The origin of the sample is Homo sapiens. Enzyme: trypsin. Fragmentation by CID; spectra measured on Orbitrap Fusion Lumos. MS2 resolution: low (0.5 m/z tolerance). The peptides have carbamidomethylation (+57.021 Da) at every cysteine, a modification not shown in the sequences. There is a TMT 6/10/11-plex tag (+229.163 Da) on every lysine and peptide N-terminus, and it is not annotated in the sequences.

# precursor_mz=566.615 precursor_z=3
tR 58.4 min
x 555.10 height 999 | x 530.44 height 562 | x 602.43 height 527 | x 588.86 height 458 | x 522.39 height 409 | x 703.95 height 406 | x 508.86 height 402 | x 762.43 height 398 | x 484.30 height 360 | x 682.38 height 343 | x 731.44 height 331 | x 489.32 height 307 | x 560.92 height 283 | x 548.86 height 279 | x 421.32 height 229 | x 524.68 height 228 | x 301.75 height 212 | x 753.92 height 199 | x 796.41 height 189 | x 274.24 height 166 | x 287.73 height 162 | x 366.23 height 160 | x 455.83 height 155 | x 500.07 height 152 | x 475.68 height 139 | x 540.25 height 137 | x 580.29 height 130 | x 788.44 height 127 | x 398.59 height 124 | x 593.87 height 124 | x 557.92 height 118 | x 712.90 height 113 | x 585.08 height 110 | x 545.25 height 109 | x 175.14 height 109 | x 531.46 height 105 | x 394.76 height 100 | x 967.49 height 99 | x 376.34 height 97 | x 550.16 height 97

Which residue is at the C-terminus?
Arginine, written R.

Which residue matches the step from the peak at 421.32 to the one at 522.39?
Measured gap 101.07 versus residue mass 101.05: a match to threonine (T).

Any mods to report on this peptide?
No modification to report.

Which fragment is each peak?
175.14 y1; 274.24 y2; 421.32 y3; 522.39 y4; 682.38 y5; 796.41 y6; 398.59 y6^2; 455.83 y7^2; 967.49 y8; 484.30 y8^2; 548.86 y9^2; 489.32 b2; 602.43 b3; 731.44 b4; 788.44 b5; 394.76 b5^2; 508.86 b7^2; 588.86 b8^2; 712.90 b10^2; 762.43 b11^2; 703.95 b10-H2O^2; 560.92 precursor-H2O^3

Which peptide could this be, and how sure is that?
CVIEGNNCTFVR
Confidence: 0.99